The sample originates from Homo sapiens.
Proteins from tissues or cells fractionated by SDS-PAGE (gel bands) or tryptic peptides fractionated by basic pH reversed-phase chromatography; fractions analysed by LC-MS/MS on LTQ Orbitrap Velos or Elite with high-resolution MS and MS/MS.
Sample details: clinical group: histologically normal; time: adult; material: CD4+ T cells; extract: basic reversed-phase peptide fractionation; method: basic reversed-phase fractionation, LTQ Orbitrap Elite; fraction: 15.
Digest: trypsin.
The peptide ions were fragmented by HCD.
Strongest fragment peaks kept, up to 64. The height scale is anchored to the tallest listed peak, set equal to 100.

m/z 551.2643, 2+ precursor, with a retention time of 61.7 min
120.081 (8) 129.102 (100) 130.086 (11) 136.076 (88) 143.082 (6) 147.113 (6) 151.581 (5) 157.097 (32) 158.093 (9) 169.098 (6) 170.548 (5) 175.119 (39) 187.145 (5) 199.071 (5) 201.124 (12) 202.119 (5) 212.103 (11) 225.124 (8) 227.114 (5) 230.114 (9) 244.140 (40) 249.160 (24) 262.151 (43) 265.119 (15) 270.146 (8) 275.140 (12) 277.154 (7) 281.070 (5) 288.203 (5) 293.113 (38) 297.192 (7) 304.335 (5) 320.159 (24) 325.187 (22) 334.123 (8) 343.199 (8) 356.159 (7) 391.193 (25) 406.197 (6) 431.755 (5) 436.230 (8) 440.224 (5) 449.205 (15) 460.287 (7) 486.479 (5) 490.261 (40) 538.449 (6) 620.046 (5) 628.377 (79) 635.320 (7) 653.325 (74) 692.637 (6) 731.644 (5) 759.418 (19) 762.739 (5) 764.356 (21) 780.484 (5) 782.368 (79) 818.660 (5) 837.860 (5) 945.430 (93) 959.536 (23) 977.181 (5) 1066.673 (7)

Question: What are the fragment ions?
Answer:
175.119: y1
262.151: y2
391.193: y3
490.261: y4
653.325: y5
782.368: y6
945.430: y7
157.097: b1
320.159: b2
449.205: b3
158.093: y1-NH3
244.140: y2-H2O
635.320: y5-H2O
764.356: y6-H2O
129.102: a1
265.119: internal-YE-CO
293.113: internal-YE
136.076: imm. Y

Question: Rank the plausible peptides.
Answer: [+43.0058]-IYEYVESR
Estimated probability: 99%
Other candidates: n/a

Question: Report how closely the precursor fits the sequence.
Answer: m/z (calc) = 551.2642; error = +0.2 ppm.